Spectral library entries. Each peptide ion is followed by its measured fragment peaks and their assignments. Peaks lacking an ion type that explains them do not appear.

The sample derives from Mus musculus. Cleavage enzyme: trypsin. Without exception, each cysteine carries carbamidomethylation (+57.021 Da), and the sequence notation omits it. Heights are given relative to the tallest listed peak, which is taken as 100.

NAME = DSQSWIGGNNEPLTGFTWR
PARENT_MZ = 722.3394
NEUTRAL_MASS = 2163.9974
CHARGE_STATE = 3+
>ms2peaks
(101.0713,22%) imm(Q)
(102.0551,10%) imm(E)
(120.0810,20%) imm(F)
(159.0916,9%) imm(W)
(175.1193,13%) y1
(183.1491,16%) PL-CO internal
(211.1435,8%) PL internal
(215.1390,32%) LT internal
(216.0973,7%) SQ internal
(226.0816,5%) NE-H2O internal
(229.0923,5%) NN internal
(244.0924,7%) NE internal
(274.1193,8%) SW internal
(313.1139,8%) b3-H2O
(331.1238,7%) b3
(361.1969,6%) y2
(400.1460,15%) b4-H2O
(418.1575,14%) b4
(462.2451,9%) y3
(480.2597,7%) y8-H2O++
(489.2623,10%) y8++
(586.2227,15%) b5-H2O
(604.2332,5%) b5
(609.3099,10%) y4
(666.3350,37%) y5
(699.3076,5%) b6-H2O
(767.3825,47%) y6
(880.4647,14%) y7
(959.5109,4%) y8-H2O
(977.5196,100%) y8
(1106.5634,4%) y9
(1448.6837,5%) y13
END
Assignment confidence: 0.99

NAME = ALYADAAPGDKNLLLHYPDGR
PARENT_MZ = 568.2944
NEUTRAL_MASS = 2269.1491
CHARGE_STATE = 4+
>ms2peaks
(110.0715,20%) imm(H)
(136.0756,100%) imm(Y)
(157.1334,54%) a2
(159.0757,4%) AD-CO internal
(175.1190,7%) y1
(185.1282,18%) b2
(187.0712,14%) AD internal
(207.1127,17%) YA-CO internal
(232.1402,38%) y2
(235.1072,12%) YA internal
(258.1085,20%) ADA internal
(270.1072,4%) PGD internal
(329.1443,5%) ADAA internal
(350.1341,13%) YAD internal
(372.6741,6%) y6++
(376.1497,3%) YPD internal
(398.2021,5%) PGDK internal
(421.1738,7%) YADA internal
(444.2196,23%) y4
(532.2825,18%) y14+++
(555.9569,4%) y15+++
(607.2847,20%) y5
(663.3703,6%) y11++
(744.3413,19%) y6
(789.4063,3%) y14-NH3++
(797.9192,44%) y14++
(833.4391,6%) y15++
(857.4257,13%) y7
(926.4640,4%) y17++
(970.5101,6%) y8
(1083.5931,3%) y9
(1197.6410,5%) y10
END
Assignment confidence: 0.99

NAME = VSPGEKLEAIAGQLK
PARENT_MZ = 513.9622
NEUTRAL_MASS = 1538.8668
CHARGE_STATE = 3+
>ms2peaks
(101.0712,13%) imm(Q)
(102.0552,26%) imm(E)
(129.1022,100%) y1-H2O
(130.0861,19%) y1-NH3
(147.1127,26%) y1
(159.1127,67%) a2
(187.1073,42%) b2
(242.1857,10%) y2-H2O
(257.1236,12%) AGQ internal
(260.1963,16%) y2
(284.1233,20%) PGE internal
(412.2180,19%) b8-NH3++
(445.2766,33%) y4
(451.9280,67%) y13+++
(516.3136,97%) y5
(525.3006,10%) PGEKL internal
(535.8310,10%) y10++
(628.8674,29%) y12++
(629.3947,29%) y6
(654.3478,10%) PGEKLE internal
(677.3888,78%) y13++
(700.4374,30%) y7
(720.9114,20%) y14++
(829.4799,35%) y8
(942.5611,31%) y9
END
Assignment confidence: 0.99